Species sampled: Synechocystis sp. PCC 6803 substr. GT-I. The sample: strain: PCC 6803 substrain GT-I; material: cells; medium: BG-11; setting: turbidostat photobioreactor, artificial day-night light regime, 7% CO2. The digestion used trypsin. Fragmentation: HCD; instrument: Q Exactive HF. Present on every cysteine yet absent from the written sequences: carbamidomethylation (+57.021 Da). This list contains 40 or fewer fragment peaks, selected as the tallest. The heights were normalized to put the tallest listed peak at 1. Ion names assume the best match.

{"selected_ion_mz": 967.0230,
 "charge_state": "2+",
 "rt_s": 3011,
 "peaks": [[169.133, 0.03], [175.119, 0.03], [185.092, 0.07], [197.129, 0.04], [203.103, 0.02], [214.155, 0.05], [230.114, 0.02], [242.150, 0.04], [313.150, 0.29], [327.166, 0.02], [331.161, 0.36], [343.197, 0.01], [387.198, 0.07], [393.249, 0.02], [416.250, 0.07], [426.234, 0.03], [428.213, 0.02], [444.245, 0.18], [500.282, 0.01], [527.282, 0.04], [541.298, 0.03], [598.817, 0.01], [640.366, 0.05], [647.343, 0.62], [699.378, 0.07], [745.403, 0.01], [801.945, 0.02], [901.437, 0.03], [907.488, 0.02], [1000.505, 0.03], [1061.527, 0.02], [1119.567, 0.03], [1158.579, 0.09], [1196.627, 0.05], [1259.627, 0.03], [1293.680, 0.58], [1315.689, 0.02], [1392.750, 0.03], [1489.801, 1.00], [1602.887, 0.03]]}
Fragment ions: 175.119: y1 +R, 387.198: y3 +PD, 500.282: y4 +L, 699.378: y6 +QA, 901.437: y8 +SD, 1000.505: y9 +V, 1196.627: y11 +PV, 598.817: y11++, 1293.680: y12 +P, 647.343: y12++, 1392.750: y13 +V, 1489.801: y14 +P, 745.403: y14++, 1602.887: y15 +I, 801.945: y15++, 203.103: b2 +TT, 331.161: b3 +Q, 444.245: b4 +I, 541.298: b5 +P, 640.366: b6 +V, 907.488: y17-H2O++, 185.092: b2-H2O, 313.150: b3-H2O, 426.234: b4-H2O, 416.250: a4, 169.133: int PV-CO, 197.129: int PV, 214.155: int QI-CO, 230.114: int TQ, 242.150: int QI, 343.197: int TQI, 393.249: int VPPV, 428.213: int DQAL
Peptide candidates:
- TTQIPVPPVVSDQALPDR: 99%
PTMs: none; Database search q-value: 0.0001; Protein: GMP synthase [glutamine-hydrolyzing] (guaA, P49057); Protein's organism: Synechocystis sp.; Observed mass: 1932.031 Da